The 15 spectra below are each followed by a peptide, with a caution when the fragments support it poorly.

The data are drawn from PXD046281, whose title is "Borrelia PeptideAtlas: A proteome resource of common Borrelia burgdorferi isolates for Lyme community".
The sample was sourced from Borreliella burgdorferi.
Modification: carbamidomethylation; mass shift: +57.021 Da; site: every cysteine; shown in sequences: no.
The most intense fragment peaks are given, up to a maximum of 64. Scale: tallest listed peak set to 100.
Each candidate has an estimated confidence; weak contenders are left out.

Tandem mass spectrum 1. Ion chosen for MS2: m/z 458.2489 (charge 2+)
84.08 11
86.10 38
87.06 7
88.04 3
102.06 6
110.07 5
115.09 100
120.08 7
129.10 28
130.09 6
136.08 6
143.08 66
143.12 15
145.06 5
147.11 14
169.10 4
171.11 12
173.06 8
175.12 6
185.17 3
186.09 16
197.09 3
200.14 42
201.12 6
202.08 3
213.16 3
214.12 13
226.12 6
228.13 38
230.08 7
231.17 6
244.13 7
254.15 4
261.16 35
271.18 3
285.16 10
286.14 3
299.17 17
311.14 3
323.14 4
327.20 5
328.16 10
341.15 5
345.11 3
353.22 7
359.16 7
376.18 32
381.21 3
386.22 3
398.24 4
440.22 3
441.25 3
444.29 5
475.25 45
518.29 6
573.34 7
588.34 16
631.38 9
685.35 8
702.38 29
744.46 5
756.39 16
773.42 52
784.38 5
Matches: {"[+42.0106]-VANIVDNK selected as M+1": "strong"}
Molecular formula: C39H67N11O14
Ion assignments: imm K-NH3 (84.08); imm L/I (86.10); imm N (87.06); imm D (88.04); y1-H2O (129.10); y1-NH3 (130.09); y1 (147.11); y2-NH3 (244.13); y2 (261.16); a3 (299.17); internal NIV (327.20); y3-NH3 (359.16); y3 (376.18); internal ANIV (398.24); y4 (475.25); y5 (588.34); y6-NH3 (685.35); y6 (702.38); y7-NH3 (756.39); y7 (773.42)

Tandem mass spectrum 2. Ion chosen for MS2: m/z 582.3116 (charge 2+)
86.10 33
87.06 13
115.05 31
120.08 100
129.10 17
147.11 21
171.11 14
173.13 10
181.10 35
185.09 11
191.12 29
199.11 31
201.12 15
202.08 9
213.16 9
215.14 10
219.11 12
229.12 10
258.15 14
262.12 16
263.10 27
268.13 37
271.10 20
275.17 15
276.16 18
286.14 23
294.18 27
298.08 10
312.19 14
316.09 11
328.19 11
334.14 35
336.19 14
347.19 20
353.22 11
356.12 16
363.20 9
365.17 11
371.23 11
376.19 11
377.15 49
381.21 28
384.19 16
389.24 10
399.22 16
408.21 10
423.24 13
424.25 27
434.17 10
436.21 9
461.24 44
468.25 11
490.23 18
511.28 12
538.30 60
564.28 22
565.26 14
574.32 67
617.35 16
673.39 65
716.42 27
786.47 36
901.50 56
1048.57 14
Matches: {"N[+0.9840]FNDLRKQK": "strong", "NFN[+0.9840]DLRKQK": "very weak"}
Localization is not certain.
Molecular formula: C50H82N16O16; Precursor error: -0.7 ppm
Ion assignments for the first candidate: imm L/I (86.10); imm N (87.06); imm F (120.08); y1-H2O (129.10); y1 (147.11); y2-NH3 (258.15); b2 (263.10); y2 (275.17); b3 (377.15); internal FNDL (490.23)

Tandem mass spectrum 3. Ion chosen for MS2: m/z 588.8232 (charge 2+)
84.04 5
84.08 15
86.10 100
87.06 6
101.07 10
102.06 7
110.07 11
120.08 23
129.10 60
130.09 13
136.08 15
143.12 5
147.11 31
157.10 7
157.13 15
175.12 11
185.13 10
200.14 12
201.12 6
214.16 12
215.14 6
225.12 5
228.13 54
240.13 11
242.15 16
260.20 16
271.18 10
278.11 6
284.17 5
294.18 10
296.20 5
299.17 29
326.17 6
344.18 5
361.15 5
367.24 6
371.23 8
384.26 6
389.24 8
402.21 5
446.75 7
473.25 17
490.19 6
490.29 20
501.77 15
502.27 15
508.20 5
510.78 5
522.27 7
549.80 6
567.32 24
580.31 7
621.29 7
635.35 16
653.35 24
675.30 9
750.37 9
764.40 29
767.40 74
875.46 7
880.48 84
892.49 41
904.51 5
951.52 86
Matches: {"[+42.0106]-LQKELNNFK selected as M+1": "strong"}
Molecular formula: C53H86N14O16
Ion assignments: imm E-H2O (84.04); imm K-NH3 (84.08); imm L/I (86.10); imm N (87.06); imm Q (101.07); imm E (102.06); imm F (120.08); y1-H2O (129.10); y1-NH3 (130.09); y1 (147.11); y2 (294.18); internal KEL (371.23); a3 (384.26); y7++ (446.75); y8-H2O++ (501.77); y8-NH3++ (502.27); y8++ (510.78); y4 (522.27); y5 (635.35); y6 (764.40); y7-NH3 (875.46); y7 (892.49)

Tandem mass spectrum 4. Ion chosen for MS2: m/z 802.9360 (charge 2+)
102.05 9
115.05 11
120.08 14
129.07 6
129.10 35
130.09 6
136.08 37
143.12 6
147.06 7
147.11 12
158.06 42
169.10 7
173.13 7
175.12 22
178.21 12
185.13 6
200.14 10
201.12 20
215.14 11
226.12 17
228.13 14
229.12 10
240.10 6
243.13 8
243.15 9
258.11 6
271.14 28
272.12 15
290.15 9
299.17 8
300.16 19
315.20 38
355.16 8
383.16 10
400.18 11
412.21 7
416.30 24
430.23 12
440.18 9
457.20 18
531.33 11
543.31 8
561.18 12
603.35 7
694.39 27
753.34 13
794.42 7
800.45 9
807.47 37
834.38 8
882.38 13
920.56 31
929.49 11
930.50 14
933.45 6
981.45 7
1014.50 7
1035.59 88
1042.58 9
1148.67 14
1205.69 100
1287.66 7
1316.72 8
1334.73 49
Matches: {"[+42.0106]-N[+0.9840]LEGIDILYDKIR": "strong"}
Molecular formula: C72H117N17O24; Precursor error: +7.3 ppm
Ion assignments: imm E (102.05); imm Y (136.08); y1 (175.12); internal ID-CO (201.12); internal ID (229.12); a2 (243.13); internal LEG (300.16); y3 (416.30); y4 (531.33); y10++ (603.35); y5 (694.39); p-NH3++ (794.42); y6 (807.47); y7 (920.56); y8 (1035.59); y9 (1148.67); y10 (1205.69); y11-H2O (1316.72); y11 (1334.73)

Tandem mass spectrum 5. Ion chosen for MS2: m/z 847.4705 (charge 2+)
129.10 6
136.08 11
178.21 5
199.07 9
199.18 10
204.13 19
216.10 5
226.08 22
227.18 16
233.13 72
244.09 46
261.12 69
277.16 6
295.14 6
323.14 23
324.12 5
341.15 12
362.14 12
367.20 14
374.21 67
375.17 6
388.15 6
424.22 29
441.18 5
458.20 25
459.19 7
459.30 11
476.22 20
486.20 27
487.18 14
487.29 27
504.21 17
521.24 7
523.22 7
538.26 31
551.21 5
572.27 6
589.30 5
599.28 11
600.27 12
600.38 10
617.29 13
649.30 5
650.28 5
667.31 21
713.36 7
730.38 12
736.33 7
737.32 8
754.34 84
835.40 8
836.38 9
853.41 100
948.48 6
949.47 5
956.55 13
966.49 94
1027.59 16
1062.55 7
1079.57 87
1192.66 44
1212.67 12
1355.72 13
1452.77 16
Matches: unknown

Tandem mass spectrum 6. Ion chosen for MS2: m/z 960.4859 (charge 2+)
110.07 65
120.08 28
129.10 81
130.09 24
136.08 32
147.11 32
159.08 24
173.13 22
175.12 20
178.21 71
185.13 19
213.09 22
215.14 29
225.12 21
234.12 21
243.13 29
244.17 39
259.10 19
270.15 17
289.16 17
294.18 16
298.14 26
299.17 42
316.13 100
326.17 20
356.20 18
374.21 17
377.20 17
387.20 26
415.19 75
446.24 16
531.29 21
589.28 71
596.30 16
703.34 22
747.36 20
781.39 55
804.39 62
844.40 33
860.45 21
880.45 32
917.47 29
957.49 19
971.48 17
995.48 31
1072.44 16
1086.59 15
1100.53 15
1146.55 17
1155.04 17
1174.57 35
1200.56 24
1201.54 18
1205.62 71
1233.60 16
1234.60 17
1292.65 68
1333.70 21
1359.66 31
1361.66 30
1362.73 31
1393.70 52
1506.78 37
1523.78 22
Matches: {"[+42.0106]-TGGGVLTSPIDVGNQTSFK": "very strong"}
Molecular formula: C83H134N22O30; Precursor error: -3.3 ppm
Ion assignments: imm F (120.08); y1-H2O (129.10); y1-NH3 (130.09); y1 (147.11); y2 (294.18); internal PID (326.17); internal PIDVGN (596.30); y7 (781.39); y17++ (860.45); y8 (880.45); y9 (995.48); y11 (1205.62); y12 (1292.65); y13 (1393.70); y14 (1506.78)

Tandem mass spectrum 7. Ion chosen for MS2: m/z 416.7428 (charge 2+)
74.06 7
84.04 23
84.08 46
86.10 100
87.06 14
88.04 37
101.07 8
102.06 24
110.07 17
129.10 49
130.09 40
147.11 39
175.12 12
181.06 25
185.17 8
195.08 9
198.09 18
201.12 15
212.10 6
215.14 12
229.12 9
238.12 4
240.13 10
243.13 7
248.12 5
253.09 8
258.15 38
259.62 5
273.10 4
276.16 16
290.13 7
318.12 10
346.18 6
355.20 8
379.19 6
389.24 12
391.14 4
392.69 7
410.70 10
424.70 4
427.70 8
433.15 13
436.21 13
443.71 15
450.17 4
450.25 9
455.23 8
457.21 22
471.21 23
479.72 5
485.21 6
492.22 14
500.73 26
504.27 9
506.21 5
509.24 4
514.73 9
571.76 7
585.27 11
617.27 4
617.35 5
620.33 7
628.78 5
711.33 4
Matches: {"TILN[+0.9840]LEK selected as M+1": "strong"}
Molecular formula: C37H66N8O13
Ion assignments: a1 (74.06); imm E-H2O (84.04); imm K-NH3 (84.08); imm L/I (86.10); imm E (102.06); y1-H2O (129.10); y1-NH3 (130.09); y1 (147.11); b2 (215.14); y2-H2O (258.15); y2 (276.16); y3 (389.24); y4 (504.27); y5 (617.35)

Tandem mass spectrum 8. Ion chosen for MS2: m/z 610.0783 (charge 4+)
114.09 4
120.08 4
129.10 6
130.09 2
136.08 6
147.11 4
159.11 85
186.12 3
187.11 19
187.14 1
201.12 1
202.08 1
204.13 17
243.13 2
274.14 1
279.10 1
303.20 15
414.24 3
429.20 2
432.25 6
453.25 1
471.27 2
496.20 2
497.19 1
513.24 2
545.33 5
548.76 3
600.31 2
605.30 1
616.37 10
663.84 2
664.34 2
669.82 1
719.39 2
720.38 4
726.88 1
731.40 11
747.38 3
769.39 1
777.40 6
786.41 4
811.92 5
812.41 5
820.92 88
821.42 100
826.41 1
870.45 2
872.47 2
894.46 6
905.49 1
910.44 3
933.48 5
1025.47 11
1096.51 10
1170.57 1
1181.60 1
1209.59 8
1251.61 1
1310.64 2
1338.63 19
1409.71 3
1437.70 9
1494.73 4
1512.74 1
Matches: no reliable match

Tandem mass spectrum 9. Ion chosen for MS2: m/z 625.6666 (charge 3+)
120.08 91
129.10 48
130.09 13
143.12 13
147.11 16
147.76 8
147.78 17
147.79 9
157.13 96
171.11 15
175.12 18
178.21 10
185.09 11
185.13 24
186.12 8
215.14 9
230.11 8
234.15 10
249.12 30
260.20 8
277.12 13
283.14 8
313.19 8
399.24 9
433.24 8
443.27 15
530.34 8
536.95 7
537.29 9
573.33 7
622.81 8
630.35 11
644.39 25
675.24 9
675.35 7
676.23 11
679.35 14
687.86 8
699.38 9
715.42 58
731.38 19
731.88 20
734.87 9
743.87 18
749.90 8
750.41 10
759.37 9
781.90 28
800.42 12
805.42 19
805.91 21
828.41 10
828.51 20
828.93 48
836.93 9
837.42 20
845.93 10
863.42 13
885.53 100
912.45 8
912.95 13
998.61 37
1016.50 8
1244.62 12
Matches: {"AIQTSDNM[+15.9949]LGIANNLKR": "very strong"}
Molecular formula: C77H135N25O27S; Precursor error: +5.3 ppm
Ion assignments: internal LG-CO (143.12); a2 (157.13); internal LG (171.11); y1 (175.12); b2 (185.13); internal QT (230.11); b3 (313.19); y8++ (443.27); y4 (530.34); y10++ (573.33); y11++ (630.35); y5 (644.39); y12-NH3++ (679.35); y12++ (687.86); y13-CH4SO++ (699.38); y6 (715.42); y13++ (731.38); y13++ isotope (731.88); y14-CH4SO++ (749.90); y14-CH4SO++ isotope (750.41); y14++ (781.90); y7 (828.51); y15-H2O++ (836.93); y15-NH3++ (837.42); y15++ (845.93); y8 (885.53); y9 (998.61)

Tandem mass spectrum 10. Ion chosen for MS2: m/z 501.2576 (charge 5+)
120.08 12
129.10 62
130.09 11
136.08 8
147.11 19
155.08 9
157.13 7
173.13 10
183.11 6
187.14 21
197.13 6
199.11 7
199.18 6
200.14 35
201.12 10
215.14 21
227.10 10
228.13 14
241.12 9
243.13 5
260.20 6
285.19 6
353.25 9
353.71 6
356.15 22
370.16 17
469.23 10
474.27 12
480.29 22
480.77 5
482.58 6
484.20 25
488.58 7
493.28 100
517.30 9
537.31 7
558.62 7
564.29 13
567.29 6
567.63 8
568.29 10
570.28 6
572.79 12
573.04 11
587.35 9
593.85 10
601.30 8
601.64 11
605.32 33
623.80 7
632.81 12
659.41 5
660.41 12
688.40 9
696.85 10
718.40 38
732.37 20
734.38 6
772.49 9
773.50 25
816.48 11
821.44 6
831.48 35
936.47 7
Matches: unidentified

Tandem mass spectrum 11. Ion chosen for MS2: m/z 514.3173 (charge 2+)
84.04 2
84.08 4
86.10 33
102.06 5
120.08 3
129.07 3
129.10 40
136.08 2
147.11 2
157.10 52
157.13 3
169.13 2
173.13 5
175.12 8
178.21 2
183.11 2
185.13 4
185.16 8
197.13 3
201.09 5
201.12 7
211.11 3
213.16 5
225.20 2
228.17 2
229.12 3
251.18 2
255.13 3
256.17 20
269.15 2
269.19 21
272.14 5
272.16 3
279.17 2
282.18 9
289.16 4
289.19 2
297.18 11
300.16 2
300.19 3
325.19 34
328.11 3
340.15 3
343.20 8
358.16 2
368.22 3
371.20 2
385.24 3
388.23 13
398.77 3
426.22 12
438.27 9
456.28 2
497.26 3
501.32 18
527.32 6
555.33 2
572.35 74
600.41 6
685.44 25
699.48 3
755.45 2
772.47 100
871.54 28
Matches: {"[+42.0106]-LVSIALVNR selected as M+1": "strong"}
Molecular formula: C46H83N13O13
Ion assignments: imm L/I (86.10); internal IA-CO (157.13); internal SI-CO (173.13); y1 (175.12); internal SI-H2O (183.11); internal IA (185.13); internal LV-CO (185.16); internal SI (201.12); internal LV (213.16); y2-NH3 (272.14); internal SIA (272.16); internal VSI-H2O (282.18); y2 (289.16); internal VSI (300.19); y3-NH3 (371.20); internal SIAL (385.24); y3 (388.23); y4 (501.32); y5-NH3 (555.33); y5 (572.35); y6 (685.44); y7-NH3 (755.45); y7 (772.47); y8 (871.54)

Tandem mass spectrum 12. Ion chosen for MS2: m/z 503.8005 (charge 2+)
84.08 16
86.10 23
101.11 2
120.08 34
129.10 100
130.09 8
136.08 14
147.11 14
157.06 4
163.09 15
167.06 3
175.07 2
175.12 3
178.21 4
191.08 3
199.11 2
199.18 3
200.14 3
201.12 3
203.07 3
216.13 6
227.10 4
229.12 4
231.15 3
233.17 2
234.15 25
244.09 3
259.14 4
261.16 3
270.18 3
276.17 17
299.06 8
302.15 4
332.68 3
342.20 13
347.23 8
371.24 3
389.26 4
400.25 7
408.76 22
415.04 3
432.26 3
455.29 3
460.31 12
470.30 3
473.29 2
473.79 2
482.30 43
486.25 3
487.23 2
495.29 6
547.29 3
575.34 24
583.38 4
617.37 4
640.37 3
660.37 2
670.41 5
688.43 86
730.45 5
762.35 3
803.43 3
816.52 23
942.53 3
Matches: {"[+42.0106]-FKLDLLSK selected as M+1": "strong"}
Molecular formula: C48H80N10O13
Ion assignments: imm K-NH3 (84.08); imm L/I (86.10); imm K (101.11); imm F (120.08); y1-H2O (129.10); y1-NH3 (130.09); y1 (147.11); internal LS (201.12); y2-H2O (216.13); internal LD (229.12); y2 (234.15); internal LDL (342.20); y3 (347.23); y7-NH3++ (400.25); y7++ (408.76); internal LDLL (455.29); y4 (460.31); internal KLDL (470.30); y5 (575.34); y6-H2O (670.41); y6 (688.43); y7 (816.52)

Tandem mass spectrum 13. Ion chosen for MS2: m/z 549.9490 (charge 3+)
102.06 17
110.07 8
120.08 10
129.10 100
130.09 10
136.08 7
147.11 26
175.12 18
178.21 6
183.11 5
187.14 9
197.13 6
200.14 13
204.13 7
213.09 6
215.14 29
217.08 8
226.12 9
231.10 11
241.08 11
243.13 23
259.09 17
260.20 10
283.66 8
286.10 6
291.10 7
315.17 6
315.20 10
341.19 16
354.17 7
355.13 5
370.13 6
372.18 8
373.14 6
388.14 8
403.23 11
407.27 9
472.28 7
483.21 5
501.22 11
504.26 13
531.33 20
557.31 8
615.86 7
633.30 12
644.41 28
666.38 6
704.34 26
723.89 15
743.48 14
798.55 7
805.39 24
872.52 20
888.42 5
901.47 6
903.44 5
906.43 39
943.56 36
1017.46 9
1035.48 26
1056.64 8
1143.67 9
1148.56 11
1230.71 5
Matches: not identified

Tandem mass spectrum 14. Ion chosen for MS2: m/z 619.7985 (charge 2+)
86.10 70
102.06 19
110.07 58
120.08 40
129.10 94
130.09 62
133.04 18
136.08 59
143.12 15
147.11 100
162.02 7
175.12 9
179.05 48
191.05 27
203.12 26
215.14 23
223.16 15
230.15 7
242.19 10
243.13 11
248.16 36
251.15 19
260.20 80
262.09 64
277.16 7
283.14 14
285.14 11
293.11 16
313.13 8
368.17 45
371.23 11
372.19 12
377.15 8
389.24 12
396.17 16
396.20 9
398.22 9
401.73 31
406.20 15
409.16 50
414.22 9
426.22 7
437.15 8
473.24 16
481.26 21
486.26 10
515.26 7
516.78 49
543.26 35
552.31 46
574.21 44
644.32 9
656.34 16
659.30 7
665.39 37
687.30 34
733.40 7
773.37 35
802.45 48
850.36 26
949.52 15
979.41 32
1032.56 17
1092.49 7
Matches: not identified

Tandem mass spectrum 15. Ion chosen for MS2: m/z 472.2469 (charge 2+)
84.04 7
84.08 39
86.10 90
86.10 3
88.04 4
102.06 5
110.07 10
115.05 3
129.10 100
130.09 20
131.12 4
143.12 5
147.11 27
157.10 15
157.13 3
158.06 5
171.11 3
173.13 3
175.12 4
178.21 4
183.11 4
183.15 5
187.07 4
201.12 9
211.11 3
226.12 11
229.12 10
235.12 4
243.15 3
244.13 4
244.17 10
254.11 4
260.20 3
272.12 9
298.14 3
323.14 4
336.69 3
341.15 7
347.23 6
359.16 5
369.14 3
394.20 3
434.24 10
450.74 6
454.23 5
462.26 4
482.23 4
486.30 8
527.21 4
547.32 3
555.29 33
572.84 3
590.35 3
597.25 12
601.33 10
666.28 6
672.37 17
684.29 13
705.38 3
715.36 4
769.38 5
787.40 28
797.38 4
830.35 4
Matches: {"[+42.0106]-LDADNKPK selected as M+1": "strong"}
Molecular formula: C40H67N11O15
Ion assignments: imm K-NH3 (84.08); imm L/I (86.10); imm D (88.04); y1-H2O (129.10); y1-NH3 (130.09); y1 (147.11); y2 (244.17); y6++ (336.69); y7++ (394.20); y4 (486.30); y5 (601.33); y6 (672.37); y7-H2O (769.38); y7 (787.40)